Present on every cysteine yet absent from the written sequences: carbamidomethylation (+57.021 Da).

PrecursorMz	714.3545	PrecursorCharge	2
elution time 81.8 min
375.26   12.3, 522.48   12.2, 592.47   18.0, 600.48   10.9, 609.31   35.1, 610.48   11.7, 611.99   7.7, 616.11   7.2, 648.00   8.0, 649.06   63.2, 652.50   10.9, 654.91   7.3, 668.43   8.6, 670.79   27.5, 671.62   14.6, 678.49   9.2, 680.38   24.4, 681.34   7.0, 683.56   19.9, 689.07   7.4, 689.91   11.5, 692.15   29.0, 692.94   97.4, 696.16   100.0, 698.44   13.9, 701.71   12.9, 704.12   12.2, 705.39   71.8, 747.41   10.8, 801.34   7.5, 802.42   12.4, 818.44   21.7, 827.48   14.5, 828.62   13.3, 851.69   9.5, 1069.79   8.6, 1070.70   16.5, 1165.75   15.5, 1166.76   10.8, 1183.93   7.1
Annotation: 375.26 y3 +IDK, 609.31 y5 +SF, 680.38 y6 +A, 827.48 y7 +F, 1070.70 y9 +DK, 801.34 b7-H2O, 802.42 b7-NH3, 705.39 precursor-H2O(2+), 610.48 y5 13C, 681.34 y6 13C
Interpretation: (carb)-SLNDKFASFIDK
Assignment confidence: favoured
Measured neutral mass: 1426.694 Da

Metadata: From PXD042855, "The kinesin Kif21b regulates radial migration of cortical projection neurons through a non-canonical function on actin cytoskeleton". Source organism: Mus musculus. Recorded for this sample: material: brain cortex; time: embryonic day 18. Protein digestion was performed with trypsin. For these measurements the instrument was Orbitrap Exploris 480 and fragmentation was done by CID. The fragment scans are low resolution (about ±0.5 m/z).